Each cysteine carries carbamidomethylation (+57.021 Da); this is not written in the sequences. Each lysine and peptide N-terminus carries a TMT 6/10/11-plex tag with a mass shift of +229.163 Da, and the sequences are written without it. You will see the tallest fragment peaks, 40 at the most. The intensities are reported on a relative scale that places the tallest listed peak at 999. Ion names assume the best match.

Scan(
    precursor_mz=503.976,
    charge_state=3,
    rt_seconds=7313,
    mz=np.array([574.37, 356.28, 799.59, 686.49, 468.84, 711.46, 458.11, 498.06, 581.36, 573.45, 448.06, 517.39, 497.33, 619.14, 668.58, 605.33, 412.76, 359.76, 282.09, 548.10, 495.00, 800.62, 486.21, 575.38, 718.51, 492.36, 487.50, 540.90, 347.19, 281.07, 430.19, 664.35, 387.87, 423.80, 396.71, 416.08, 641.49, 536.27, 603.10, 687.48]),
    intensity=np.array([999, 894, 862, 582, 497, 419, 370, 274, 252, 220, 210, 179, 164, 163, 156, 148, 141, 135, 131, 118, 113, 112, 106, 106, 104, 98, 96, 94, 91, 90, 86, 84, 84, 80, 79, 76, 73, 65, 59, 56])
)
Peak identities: 356.28 is y7 2+, 412.76 is y8 2+, 430.19 is y4, 468.84 is b6 2+, 497.33 is b7 2+, 517.39 is y5, 540.90 is b8 2+, 573.45 is b3, 574.37 is y6, 575.38 is y6 isotope, 619.14 is b10 2+, 668.58 is b11 2+ or b4-H2O, 686.49 is b4, 687.48 is b4 isotope, 711.46 is y7, 799.59 is b5, 800.62 is b5 isotope
Interpretation: LMVLIHGSGVVR
Match probability: 0.99
Next best: none found
Modifications: only the fixed ones; Intensity explained: 66%; Neutral mass: 1508.906 Da

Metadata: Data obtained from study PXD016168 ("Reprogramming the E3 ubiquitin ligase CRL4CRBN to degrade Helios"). Sample source (organism): Homo sapiens. Conditions of this sample: run type: fraction series; strain: Jurkat; material: cells; health: T-cell acute lymphoblastic leukemia cell line; time: 4 hours; tmt channels: vehicle (DMSO) x3, ALV1 1 µM, ALV2 1 µM; fraction: 22. The peptides result from digestion with trypsin. The spectra come from Orbitrap Fusion Lumos, and fragmentation was by CID. Fragments were measured at unit resolution, so match them within 0.5 m/z.